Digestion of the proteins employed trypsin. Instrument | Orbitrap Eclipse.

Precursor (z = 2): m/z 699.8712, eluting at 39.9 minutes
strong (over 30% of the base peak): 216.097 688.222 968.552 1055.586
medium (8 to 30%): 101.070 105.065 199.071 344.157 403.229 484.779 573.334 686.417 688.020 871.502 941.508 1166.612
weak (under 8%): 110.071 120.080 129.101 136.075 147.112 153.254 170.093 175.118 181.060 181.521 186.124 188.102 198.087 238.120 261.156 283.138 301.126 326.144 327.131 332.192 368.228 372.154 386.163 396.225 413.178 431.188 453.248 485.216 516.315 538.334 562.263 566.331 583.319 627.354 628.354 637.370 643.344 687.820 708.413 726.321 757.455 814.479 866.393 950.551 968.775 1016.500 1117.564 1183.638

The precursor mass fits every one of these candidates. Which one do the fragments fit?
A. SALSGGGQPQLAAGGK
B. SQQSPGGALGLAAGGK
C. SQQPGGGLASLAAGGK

Candidate B: SQQSPGGALGLAAGGK.

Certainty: near certain
Peak identities: 147.112: y1 | 261.156: y3 | 332.192: y4 | 403.229: y5 | 516.315: y6 | 573.334: y7 | 686.417: y8 | 757.455: y9 | 814.479: y10 | 871.502: y11 | 968.552: y12 | 484.779: y12 2+ | 1055.586: y13 | 1183.638: y14 | 216.097: b2 | 344.157: b3 | 431.188: b4 | 129.101: y1-H2O | 186.124: y2-H2O | 1166.612: y14-NH3 | 583.319: y14-H2O 2+ | 198.087: b2-H2O | 199.071: b2-NH3 | 326.144: b3-H2O | 327.131: b3-NH3 | 413.178: b4-H2O | 866.393: b10-NH3 | 188.102: a2 | 283.138: int PGGA | 396.225: int PGGAL | 453.248: int PGGALG | 101.070: Imm-Q